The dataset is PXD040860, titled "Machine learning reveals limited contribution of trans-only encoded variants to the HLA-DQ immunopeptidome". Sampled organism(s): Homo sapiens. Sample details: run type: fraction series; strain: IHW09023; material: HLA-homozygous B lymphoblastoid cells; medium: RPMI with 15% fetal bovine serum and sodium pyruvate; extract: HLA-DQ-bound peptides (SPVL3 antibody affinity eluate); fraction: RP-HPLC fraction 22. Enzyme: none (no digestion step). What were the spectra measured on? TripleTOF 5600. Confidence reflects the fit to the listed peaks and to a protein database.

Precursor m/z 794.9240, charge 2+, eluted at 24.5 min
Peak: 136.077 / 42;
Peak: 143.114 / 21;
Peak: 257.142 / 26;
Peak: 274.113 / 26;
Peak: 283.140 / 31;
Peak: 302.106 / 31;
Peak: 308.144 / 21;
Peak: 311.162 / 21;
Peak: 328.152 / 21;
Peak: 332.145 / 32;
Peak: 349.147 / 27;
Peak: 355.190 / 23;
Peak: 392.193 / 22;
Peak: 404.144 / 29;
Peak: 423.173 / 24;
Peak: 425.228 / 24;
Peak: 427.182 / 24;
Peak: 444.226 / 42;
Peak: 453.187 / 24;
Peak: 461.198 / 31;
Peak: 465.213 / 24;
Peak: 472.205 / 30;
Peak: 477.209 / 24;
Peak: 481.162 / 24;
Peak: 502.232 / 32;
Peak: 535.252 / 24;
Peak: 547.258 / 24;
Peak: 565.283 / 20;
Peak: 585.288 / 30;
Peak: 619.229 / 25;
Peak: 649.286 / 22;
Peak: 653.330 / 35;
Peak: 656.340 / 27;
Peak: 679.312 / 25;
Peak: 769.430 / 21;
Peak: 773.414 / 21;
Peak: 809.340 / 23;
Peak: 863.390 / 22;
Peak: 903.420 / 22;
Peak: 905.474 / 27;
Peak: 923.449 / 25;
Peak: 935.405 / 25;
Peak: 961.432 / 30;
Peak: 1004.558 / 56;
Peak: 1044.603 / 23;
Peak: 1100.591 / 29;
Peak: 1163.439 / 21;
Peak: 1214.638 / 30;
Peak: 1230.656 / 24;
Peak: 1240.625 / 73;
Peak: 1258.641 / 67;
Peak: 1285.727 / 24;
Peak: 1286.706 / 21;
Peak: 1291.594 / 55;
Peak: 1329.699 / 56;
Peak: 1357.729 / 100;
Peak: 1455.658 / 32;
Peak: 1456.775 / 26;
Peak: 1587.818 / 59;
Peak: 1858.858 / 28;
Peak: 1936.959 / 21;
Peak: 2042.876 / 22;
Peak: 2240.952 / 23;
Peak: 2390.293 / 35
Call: AVDWIVDRTTTVVN
P(correct): 0.90
Modified residues: none | Calculated mass: 1587.8257 Da | Share of listed intensity explained: 33% | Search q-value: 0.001 | From protein: Neutral amino acid transporter A (SLC1A4, P43007) | Protein positions: 450-463 | Species: Homo sapiens | Stretches of unproven order: A1-W4, D7-T11
Ions assigned: 905.47 -> y8 | 1004.56 -> y9 | 472.21 -> b4 | 585.29 -> b5 | 1258.64 -> b11 | 1357.73 -> b12 | 1456.78 -> b13 | 773.41 -> y7-NH3 | 444.23 -> y8-H2O++ | 1100.59 -> y10-NH3 | 1285.73 -> y11-H2O | 1286.71 -> y11-NH3 | 1240.63 -> b11-H2O | 143.11 -> a2 | 1230.66 -> a11 | 1329.70 -> a12